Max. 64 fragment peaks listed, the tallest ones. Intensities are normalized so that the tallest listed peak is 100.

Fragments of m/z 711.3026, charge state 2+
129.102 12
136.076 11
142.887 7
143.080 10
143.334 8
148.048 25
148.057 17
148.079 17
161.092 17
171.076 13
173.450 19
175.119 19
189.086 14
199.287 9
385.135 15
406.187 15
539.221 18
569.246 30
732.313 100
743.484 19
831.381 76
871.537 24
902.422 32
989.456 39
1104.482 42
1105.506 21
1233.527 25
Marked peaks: 175.119: y1 +R, 406.187: y3 +C[Carbamidomethyl]A, 569.246: y4 +Y, 732.313: y5 +Y, 831.381: y6 +V, 902.422: y7 +A, 989.456: y8 +S, 1104.482: y9 +D, 1233.527: y10 +E, 189.086: b2 +TS, 171.076: b2-H2O, 161.092: a2, 136.076: Imm-Y
Proposed peptide: TSEDSAVYYC[Carbamidomethyl]AR
Chance of being right: 99%
Runners-up: none close
Modified residues: carbamidomethylation on C10
Calculated mass: 1420.5929 Da
Intensity explained: 66%
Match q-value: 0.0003
Neutral mass: 1420.591 Da
Cleavage: one end was not made by the enzyme

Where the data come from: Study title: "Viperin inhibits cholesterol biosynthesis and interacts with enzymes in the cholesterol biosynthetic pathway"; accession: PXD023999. The sample derives from Homo sapiens. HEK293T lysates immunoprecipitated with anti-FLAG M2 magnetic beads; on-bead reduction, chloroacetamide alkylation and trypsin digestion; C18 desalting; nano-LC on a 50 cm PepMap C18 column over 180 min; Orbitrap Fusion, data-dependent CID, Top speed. The sample: strain: HEK293T; material: cells; genotype: 3x-FLAG empty vector; treatment: anti-FLAG pull-down; extract: anti-FLAG immunoprecipitation. The enzyme used for digestion was trypsin. Note that the data were acquired on Orbitrap Fusion with HCD fragmentation.